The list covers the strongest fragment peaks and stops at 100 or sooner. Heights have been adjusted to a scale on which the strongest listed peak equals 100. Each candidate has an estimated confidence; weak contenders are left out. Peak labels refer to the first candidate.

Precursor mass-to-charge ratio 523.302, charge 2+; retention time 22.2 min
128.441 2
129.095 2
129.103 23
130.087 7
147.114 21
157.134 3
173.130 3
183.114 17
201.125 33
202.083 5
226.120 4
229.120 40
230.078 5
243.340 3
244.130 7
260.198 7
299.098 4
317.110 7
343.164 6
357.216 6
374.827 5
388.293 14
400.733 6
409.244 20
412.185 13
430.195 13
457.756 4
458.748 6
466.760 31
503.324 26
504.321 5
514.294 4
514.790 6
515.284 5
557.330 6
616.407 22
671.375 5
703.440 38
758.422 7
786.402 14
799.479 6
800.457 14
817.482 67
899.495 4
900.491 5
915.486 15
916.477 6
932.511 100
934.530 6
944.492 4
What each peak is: 129.10 [y1-H2O] | 130.09 [y1-NH3] | 147.11 [y1] | 201.13 [a2] | 202.08 [int(NS)] | 229.12 [b2] | 230.08 [int(DN)] | 244.13 [int(DK)] | 260.20 [y2] | 299.10 [int(DNS-H2O)] | 317.11 [int(DNS)] | 343.16 [b3] | 357.22 [int(LDK)] | 388.29 [y3] | 400.73 [y7-NH3++] | 409.24 [y7++] | 412.19 [b4-H2O] | 430.20 [b4] | 457.76 [y8-H2O++] | 466.76 [y8++] | 503.32 [y4] | 514.29 [precursor-H2O++] | 514.79 [precursor-NH3++] | 616.41 [y5] | 703.44 [y6] | 786.40 [b7] | 799.48 [y7-H2O] | 800.46 [y7-NH3] | 817.48 [y7] | 899.50 [b8] | 915.49 [y8-NH3] | 932.51 [y8]
Best candidate: IDNSLDKLK
Confidence: 0.99
PTMs: none
Molecular formula: C45H80N12O16
Matched intensity: 86%
Bonds covered: 8 of 8
Precursor neutral mass: 1044.589 Da

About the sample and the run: Source organism: Homo sapiens. Enzyme used for proteolysis: trypsin. The technique used to fragment the peptides was HCD.